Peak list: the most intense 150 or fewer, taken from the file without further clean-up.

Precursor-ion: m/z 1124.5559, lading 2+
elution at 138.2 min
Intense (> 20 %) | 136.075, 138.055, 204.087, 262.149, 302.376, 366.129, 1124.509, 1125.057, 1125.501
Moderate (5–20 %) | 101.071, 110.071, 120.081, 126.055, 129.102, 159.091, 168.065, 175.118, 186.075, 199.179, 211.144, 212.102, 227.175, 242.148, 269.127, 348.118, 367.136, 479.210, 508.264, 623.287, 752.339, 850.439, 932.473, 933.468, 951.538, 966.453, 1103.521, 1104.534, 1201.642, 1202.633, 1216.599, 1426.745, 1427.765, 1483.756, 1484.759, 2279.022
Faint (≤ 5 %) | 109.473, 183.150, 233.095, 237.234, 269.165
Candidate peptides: {"DSYIASQGPLLHTIEDFWR": "very high, 99%"}
Formula: C103H150N26O31
Monoisotopic mass: 2247.0960 Da
Matched intensity: 42%
Bonds covered: 11 of 18
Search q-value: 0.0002
Neutral mass: 2247.097 Da
Stretches of unproven order: D1-Y3, A5-Q7, P9-L10, T13-I14, F17-W18
Ion assignments: imm. Q (101.071) | imm. H (110.071) | imm. F (120.081) | imm. Y (136.075) | imm. W (159.091) | y1 (175.118) | internal PL-CO (183.150) | internal LL-CO (199.179) | internal PL (211.144) | internal LL (227.175) | b3-H2O (348.118) | b3 (366.129) | b3 13C (367.136) | b4 (479.210) | y3 (508.264) | y4 (623.287) | y5 (752.339) | y16-NH3^2 (933.468) | y7 (966.453) | y8 (1103.521) | y8 13C (1104.534) | y9 (1216.599) | y11 (1426.745) | y11 13C (1427.765) | y12 (1483.756) | y12 13C (1484.759)

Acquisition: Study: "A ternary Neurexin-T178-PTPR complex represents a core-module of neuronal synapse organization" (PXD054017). Species listed for the study: Mus musculus and Rattus norvegicus. Conditions of this sample: material: brain membrane fraction; treatment: none (input membranes); method: Q Exactive HF-X, HCD top25. Proteolytic enzyme: trypsin. Dissociation method: HCD.